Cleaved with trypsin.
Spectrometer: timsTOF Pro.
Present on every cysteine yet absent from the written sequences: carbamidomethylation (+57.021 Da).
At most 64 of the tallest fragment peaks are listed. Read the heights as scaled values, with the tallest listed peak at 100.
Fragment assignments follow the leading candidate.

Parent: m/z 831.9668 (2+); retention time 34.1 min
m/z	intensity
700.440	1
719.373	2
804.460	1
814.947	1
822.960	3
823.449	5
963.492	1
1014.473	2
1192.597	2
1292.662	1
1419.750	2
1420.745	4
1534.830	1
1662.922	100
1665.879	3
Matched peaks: 700.440 (y6) | 719.373 (b6) | 822.960 (parent-H2O^2) | 823.449 (parent-NH3^2) | 963.492 (b8) | 1192.597 (b10) | 1419.750 (b12) | 1534.830 (y13) | 1662.922 (parent)
Top hit: KLGQYEIMTQVKPK (prob. 0.90)
Molecular formula: C75H127N19O21S
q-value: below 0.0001
Measured neutral mass: 1661.919 Da